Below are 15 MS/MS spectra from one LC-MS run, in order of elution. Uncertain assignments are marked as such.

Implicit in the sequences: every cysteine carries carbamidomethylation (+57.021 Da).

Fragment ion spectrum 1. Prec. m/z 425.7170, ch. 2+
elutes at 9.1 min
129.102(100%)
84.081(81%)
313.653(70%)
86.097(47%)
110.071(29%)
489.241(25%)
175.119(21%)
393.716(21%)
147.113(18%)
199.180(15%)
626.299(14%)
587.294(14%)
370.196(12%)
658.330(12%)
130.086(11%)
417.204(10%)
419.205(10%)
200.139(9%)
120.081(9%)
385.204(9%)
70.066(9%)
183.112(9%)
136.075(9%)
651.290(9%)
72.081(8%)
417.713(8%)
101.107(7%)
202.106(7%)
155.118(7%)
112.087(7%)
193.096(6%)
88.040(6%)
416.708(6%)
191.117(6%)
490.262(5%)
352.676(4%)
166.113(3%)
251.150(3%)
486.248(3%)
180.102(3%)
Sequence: KATMPM[+15.9949]R, 0.75; KATM[+15.9949]PMR, 0.15
Identified fragments (first sequence): 84.081 (imm K-NH3), 175.119 (y1), 393.716 (parent-CH4SO 2+), 587.294 (y5-CH4SO), 658.330 (y6-CH4SO), 417.204 (parent-NH3 2+), 419.205 (y3), 200.139 (b2), 70.066 (imm P), 183.112 (b2-NH3), 651.290 (y5), 101.107 (a1), 112.087 (imm R-NH3), 416.708 (parent-H2O 2+), 486.248 (y4-CH4SO)

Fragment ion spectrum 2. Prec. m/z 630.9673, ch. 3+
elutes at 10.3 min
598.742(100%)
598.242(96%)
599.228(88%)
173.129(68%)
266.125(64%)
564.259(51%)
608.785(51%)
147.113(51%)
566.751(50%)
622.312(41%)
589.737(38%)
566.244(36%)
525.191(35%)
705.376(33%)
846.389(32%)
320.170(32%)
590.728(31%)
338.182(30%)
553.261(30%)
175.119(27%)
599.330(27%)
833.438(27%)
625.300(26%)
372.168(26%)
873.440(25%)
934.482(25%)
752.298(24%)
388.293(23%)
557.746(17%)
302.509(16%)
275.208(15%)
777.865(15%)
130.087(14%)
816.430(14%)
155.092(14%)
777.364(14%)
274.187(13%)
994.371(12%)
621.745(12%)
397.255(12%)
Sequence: SIHTDKCDTQSDDIKK, 0.90
Error: +0.6 ppm
Share of listed intensity explained: 33%
Identified fragments: 173.129 (a2), 564.259 (y14 3+), 147.113 (y1), 705.376 (y6), 320.170 (b3-H2O), 338.182 (b3), 833.438 (y7), 625.300 (parent-NH3 3+), 934.482 (y8), 752.298 (b13 2+), 388.293 (y3), 275.208 (y2), 777.865 (y13 2+ M+1), 130.087 (y1-NH3), 777.364 (y13 2+)

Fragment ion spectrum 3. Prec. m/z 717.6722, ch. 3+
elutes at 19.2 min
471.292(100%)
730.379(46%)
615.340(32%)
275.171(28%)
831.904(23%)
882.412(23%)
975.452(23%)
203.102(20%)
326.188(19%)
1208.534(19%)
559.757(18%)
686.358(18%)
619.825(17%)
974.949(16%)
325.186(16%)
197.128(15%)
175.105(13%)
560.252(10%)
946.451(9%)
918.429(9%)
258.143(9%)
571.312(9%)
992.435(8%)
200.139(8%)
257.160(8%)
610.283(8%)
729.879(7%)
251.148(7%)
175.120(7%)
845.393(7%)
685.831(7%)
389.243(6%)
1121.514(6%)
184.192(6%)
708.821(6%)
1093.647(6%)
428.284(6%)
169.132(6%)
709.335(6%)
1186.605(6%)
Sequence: TTNATSSAKDDLTDDPEKNK, 0.90
Error: -1.3 ppm
Share of listed intensity explained: 37%
Identified fragments: 730.379 (y6), 615.340 (y5), 831.904 (y15 2+), 882.412 (y16 2+), 975.452 (y18 2+ M+1), 203.102 (b2), 974.949 (y18 2+), 175.105 (a2), 946.451 (y8), 845.393 (y7), 389.243 (y3), 709.335 (y12 2+)

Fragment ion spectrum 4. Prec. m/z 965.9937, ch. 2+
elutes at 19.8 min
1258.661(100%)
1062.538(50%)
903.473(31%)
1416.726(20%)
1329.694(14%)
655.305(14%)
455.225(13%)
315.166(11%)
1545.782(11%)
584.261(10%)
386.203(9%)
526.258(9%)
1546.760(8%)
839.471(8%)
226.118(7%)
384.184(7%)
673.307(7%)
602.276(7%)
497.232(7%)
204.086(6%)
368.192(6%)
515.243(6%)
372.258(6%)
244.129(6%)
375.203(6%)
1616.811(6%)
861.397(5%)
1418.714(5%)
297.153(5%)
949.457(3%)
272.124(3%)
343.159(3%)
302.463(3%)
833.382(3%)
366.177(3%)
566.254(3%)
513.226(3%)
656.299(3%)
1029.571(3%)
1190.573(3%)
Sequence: ATAAAESAPVPSTSGSSSPKK, 0.90
Error: +4.4 ppm
Share of listed intensity explained: 71%
Identified fragments: 1258.661 (y13), 1062.538 (y11), 1416.726 (y15), 1329.694 (y14), 655.305 (b8-H2O), 315.166 (b4), 1545.782 (y16), 584.261 (b7-H2O), 386.203 (b5), 226.118 (b3-H2O), 673.307 (b8), 602.276 (b7), 497.232 (b6-H2O), 368.192 (b5-H2O), 515.243 (b6), 372.258 (y3), 244.129 (b3), 1616.811 (y17), 297.153 (b4-H2O), 272.124 (internal-AAE), 343.159 (internal-AAAE)

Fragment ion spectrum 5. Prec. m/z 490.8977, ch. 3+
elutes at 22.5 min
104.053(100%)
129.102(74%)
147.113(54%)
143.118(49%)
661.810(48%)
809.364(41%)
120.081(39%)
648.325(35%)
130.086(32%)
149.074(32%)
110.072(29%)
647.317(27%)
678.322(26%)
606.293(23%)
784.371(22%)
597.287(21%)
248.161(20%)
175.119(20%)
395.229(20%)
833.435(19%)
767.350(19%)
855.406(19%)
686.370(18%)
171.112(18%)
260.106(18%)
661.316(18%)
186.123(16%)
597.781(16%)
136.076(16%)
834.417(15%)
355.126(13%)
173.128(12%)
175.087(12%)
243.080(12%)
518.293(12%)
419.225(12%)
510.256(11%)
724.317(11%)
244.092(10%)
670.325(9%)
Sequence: MQENLAHHDFTK, 0.99
Error: -0.6 ppm
Share of listed intensity explained: 63%
Identified fragments: 104.053 (imm M), 129.102 (y1-H2O), 147.113 (y1), 661.810 (y11-NH3 2+), 120.081 (imm F), 130.086 (y1-NH3), 110.072 (imm H), 647.317 (y5), 606.293 (y10 2+), 784.371 (y6), 597.287 (y10-H2O 2+), 248.161 (y2), 395.229 (y3), 767.350 (y6-NH3), 855.406 (y7), 260.106 (b2), 661.316 (y11-H2O 2+), 597.781 (y10-NH3 2+), 243.080 (b2-NH3), 510.256 (y4), 244.092 (internal-EN), 670.325 (y11 2+)

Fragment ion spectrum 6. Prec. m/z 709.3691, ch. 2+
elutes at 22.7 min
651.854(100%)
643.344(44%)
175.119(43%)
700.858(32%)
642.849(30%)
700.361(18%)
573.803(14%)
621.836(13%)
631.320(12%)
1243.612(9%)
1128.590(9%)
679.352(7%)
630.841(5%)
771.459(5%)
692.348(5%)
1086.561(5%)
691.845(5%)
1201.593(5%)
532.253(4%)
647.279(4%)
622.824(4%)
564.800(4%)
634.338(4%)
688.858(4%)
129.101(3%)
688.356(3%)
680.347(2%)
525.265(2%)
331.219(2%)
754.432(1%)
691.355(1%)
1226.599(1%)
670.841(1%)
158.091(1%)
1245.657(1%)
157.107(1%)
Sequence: DPYRDNLVNRR, 0.98
Error: +1.0 ppm
Share of listed intensity explained: 73%
Identified fragments: 651.854 (y10 2+), 643.344 (y10-NH3 2+), 175.119 (y1), 700.858 (parent-NH3 2+), 642.849 (y10-H2O 2+), 700.361 (parent-H2O 2+), 1243.612 (b10), 771.459 (y6), 532.253 (b4), 647.279 (b5), 331.219 (y2), 754.432 (y6-NH3), 1226.599 (b10-NH3), 158.091 (y1-NH3), 157.107 (y1-H2O)

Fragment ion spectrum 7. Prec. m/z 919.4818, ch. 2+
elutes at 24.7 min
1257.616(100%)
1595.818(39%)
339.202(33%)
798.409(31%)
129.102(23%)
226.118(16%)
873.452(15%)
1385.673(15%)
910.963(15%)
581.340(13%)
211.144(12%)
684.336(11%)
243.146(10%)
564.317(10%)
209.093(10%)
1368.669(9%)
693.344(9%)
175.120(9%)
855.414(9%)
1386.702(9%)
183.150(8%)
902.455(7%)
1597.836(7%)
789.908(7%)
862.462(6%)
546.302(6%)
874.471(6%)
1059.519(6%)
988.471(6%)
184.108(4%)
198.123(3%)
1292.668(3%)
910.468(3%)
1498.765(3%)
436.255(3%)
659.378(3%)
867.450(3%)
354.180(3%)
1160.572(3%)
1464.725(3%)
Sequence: NKPIQPTADNNVGNVTR, 0.99
Error: +2.6 ppm
Share of listed intensity explained: 82%
Identified fragments: 1257.616 (y12), 1595.818 (y15), 339.202 (internal-PIQ), 798.409 (y15 2+), 226.118 (b2-NH3), 873.452 (y8), 1385.673 (y13), 910.963 (parent-NH3 2+), 581.340 (b5), 211.144 (internal-PI), 684.336 (y13-H2O 2+), 243.146 (b2), 564.317 (b5-NH3), 1368.669 (y13-NH3), 693.344 (y13 2+), 175.120 (y1), 183.150 (internal-PI-CO), 789.908 (y15-NH3 2+), 862.462 (y16 2+), 546.302 (y5), 1059.519 (y10), 988.471 (y9), 1292.668 (b12), 910.468 (parent-H2O 2+), 1498.765 (y14), 436.255 (b4-NH3), 1160.572 (y11)

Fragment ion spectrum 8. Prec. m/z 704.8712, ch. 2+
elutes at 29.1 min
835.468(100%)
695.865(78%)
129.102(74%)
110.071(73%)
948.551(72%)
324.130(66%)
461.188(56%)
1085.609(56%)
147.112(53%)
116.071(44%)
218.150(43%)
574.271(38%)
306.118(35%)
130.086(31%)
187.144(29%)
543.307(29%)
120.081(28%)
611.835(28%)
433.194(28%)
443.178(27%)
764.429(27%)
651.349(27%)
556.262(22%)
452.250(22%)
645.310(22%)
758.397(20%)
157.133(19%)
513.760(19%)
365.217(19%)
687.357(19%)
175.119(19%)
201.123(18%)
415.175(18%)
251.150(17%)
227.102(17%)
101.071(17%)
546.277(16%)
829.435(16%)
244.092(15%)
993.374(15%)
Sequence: EGHHIALAQSFAK, 0.99
Error: +1.4 ppm
Share of listed intensity explained: 86%
Identified fragments: 835.468 (y8), 695.865 (parent-H2O 2+), 129.102 (y1-H2O), 110.071 (imm H), 948.551 (y9), 324.130 (b3), 461.188 (b4), 1085.609 (y10), 147.112 (y1), 218.150 (y2), 574.271 (b5), 306.118 (b3-H2O), 130.086 (y1-NH3), 543.307 (y10 2+), 120.081 (imm F), 611.835 (y11 2+), 433.194 (a4), 443.178 (b4-H2O), 764.429 (y7), 651.349 (y6), 556.262 (b5-H2O), 452.250 (y4), 645.310 (b6), 758.397 (b7), 513.760 (b10-H2O 2+), 365.217 (y3), 201.123 (y2-NH3), 251.150 (internal-HI), 101.071 (imm Q), 546.277 (a5), 829.435 (b8)

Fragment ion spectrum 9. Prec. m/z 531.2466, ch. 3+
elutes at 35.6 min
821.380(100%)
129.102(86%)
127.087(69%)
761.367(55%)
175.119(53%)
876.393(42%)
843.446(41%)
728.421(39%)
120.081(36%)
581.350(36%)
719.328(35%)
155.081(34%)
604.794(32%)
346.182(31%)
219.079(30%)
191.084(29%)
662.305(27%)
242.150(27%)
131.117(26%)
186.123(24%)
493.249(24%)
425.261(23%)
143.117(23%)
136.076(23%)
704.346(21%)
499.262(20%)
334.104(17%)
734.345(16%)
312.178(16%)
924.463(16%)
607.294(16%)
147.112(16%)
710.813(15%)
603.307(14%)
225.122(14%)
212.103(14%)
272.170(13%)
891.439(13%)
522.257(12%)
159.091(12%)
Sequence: GPNDFGKDGPNFGNR, 0.99
Error: +0.3 ppm
Share of listed intensity explained: 45%
Identified fragments: 127.087 (a2), 761.367 (y7), 175.119 (y1), 876.393 (y8), 120.081 (imm F), 719.328 (y13 2+), 155.081 (b2), 604.794 (y11 2+), 346.182 (y3), 662.305 (y12 2+), 186.123 (internal-GK), 493.249 (y4), 704.346 (y6), 607.294 (y5), 710.813 (y13-NH3 2+), 212.103 (internal-PN), 522.257 (y10-H2O 2+)

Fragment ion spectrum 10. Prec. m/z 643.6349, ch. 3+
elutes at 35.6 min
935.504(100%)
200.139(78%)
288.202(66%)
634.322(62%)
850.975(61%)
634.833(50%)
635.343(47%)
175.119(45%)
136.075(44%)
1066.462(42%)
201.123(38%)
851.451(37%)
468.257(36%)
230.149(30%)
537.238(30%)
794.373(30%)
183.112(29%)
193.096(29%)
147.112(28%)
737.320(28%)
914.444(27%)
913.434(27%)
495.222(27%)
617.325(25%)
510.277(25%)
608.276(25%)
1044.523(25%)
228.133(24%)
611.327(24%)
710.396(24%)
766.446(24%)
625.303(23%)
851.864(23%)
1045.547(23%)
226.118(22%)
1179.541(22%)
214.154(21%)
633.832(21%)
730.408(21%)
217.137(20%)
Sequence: NLEANAHLSSDSTGEDIR, 0.90
Error: -2.2 ppm
Share of listed intensity explained: 20%
Identified fragments: 200.139 (a2), 288.202 (y2), 175.119 (y1), 1066.462 (y10), 228.133 (b2), 1179.541 (y11)
Likely also present: TKGPDAALKLPQVTPHTR/3 at m/z 644.03, with 230.149 (b2), 510.277 (y4), 611.327 (y5), 710.396 (y6), 935.504 (y8)

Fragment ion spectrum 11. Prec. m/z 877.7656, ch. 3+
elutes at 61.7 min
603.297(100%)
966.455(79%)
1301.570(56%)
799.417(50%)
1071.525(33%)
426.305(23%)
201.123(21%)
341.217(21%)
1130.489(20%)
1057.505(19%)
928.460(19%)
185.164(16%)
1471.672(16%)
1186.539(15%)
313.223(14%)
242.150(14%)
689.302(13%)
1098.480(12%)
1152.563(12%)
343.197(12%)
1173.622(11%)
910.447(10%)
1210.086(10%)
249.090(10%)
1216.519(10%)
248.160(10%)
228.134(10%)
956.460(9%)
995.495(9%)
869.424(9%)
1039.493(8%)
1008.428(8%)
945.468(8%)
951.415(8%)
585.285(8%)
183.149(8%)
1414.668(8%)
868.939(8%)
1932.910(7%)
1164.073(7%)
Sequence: LQTM[+15.9949]PIPGPNERPLYAGTWDCAK, 0.60
Identified fragments: 966.455 (y17 2+), 1071.525 (y19 2+), 201.123 (y2-NH3), 1186.539 (y21-H2O 2+), 242.150 (b2), 343.197 (b3)
Likely also present: LGLGIDEEEPVPEETK/2 at m/z 877.94, with 248.160 (y2), 341.217 (b4), 603.297 (y5), 799.417 (y7), 928.460 (y8), 956.460 (b9), 1057.505 (y9), 1301.570 (y11), 1471.672 (y13)

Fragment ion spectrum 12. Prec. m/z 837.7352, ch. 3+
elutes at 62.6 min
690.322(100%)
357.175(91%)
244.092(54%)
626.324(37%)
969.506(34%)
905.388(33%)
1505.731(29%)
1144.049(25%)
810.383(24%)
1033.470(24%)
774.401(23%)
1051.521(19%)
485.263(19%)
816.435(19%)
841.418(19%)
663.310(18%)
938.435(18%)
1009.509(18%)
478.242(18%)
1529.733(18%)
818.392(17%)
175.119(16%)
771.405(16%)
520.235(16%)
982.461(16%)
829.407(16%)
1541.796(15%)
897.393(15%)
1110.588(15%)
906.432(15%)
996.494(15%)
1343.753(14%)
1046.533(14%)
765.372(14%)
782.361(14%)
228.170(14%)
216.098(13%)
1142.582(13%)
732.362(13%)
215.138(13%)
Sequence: NELYPYTTPGAASLQSQPDGM[+15.9949]VR, 0.90
Error: +3.6 ppm
Share of listed intensity explained: 45%
Identified fragments: 690.322 (y6), 357.175 (b3), 244.092 (b2), 626.324 (y6-CH4SO), 1033.470 (y9), 841.418 (y8-CH4SO), 478.242 (y4), 1529.733 (y15), 175.119 (y1), 520.235 (b4), 765.372 (y15 2+), 216.098 (a2)

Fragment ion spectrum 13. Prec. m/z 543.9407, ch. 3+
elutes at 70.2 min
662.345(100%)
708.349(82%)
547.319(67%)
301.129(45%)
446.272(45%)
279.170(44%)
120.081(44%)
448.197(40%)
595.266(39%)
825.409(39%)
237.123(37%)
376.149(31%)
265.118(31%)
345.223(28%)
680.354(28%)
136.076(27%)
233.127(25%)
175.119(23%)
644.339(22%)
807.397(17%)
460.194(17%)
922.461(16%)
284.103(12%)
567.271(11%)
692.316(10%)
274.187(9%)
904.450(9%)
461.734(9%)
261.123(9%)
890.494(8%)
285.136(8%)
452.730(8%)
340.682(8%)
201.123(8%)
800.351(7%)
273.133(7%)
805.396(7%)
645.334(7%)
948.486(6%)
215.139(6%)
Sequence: YHFFLPYDTTAVR, 0.99
Error: +0.9 ppm
Share of listed intensity explained: 80%
Identified fragments: 662.345 (y6), 708.349 (b5), 547.319 (y5), 301.129 (b2), 446.272 (y4), 120.081 (imm F), 448.197 (b3), 595.266 (b4), 825.409 (y7), 376.149 (internal-PYD), 345.223 (y3), 680.354 (a5), 136.076 (imm Y), 233.127 (internal-PY-CO), 175.119 (y1), 644.339 (y6-H2O), 807.397 (y7-H2O), 922.461 (y8), 567.271 (a4), 274.187 (y2), 904.450 (y8-H2O), 461.734 (y8 2+), 261.123 (internal-PY), 285.136 (internal-HF), 452.730 (y8-H2O 2+), 273.133 (a2), 805.396 (b6)

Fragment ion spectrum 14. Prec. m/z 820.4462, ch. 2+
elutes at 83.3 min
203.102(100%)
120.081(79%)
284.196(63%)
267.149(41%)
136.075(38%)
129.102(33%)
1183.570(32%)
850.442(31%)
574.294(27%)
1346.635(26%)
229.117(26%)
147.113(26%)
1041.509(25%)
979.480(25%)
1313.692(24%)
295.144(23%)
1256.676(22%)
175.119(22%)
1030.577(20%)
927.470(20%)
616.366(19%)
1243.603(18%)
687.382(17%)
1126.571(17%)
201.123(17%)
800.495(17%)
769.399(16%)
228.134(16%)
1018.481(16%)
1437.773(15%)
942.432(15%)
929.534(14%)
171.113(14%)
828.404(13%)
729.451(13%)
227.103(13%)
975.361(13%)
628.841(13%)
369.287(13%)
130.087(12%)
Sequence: LGLLNSASAFLHNVPS, 0.90
Error: +3.0 ppm
Share of listed intensity explained: 29%
Identified fragments: 203.102 (y2), 120.081 (imm F), 284.196 (b3), 1243.603 (y12), 1437.773 (b14), 171.113 (b2)

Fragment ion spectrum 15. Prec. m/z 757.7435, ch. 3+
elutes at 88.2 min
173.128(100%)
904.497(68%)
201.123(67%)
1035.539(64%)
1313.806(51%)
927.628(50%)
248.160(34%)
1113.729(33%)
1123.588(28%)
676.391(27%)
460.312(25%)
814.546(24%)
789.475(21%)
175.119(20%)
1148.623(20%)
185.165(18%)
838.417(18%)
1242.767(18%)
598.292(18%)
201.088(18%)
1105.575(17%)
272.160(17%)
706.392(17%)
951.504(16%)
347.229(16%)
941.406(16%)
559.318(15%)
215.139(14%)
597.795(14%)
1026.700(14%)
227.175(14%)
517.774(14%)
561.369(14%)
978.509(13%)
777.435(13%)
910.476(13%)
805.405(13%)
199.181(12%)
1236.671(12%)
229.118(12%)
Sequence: FSQPHQILTALMDIDSLITK, 0.90
Error: +4.7 ppm
Share of listed intensity explained: 34%
Identified fragments: 904.497 (y8), 1035.539 (y9), 248.160 (y2), 1123.588 (b10), 676.391 (y6), 789.475 (y7), 1148.623 (y10), 838.417 (b7), 1105.575 (b10-H2O), 951.504 (b8), 517.774 (b9-H2O 2+), 1236.671 (b11)
Likely also present: TVAESVLQLILVTK/2 at m/z 757.46, with 201.123 (b2), 272.160 (b3), 347.229 (y3), 460.312 (y4), 927.628 (y8), 1113.729 (y10), 1242.767 (y11), 1313.806 (y12)

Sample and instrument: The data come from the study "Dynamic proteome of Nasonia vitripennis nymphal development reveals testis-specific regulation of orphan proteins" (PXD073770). Sample origin: Nasonia vitripennis. Proteins were cut into peptides with trypsin. Which instrument? Q Exactive HF.